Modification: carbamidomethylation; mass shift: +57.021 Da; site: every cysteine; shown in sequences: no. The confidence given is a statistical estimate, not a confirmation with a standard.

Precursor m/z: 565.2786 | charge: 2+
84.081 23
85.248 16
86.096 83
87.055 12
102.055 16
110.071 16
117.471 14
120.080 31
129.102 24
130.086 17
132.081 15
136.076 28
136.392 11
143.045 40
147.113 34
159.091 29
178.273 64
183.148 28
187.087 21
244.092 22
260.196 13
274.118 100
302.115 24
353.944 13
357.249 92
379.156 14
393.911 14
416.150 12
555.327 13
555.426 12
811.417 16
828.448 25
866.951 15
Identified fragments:
- a2, 274.118
- y3, 357.249
- imm L/I, 86.096
- y1, 147.113
- imm W, 159.091
- y7, 828.448
- y1-H2O, 129.102
- b2, 302.115
- imm K-NH3, 84.081
- internal NE, 244.092
- y1-NH3, 130.086
- y7-NH3, 811.417
- imm E, 102.055
- y2, 260.196
- b3, 416.150
- imm N, 87.055
Peptide candidates:
- DWNEIDPIK 0.99
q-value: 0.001
Protein match: Polypeptide N-acetylgalactosaminyltransferase 2 (GALNT2, Q10471)
Residues: 44-52
Organism: Homo sapiens
Precursor neutral mass: 1128.543 Da
Specificity: one end was not made by the enzyme
Order not fixed by the main ion series: D1-W2, E4-D6

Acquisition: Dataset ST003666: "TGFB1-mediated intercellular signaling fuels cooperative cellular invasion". The sample was obtained from Homo sapiens. The sample: material: conditioned medium; strain: leader subpopulation. The digestion used trypsin. These are HCD spectra acquired on Thermo Orbitrap Fusion Lumos Tribrid.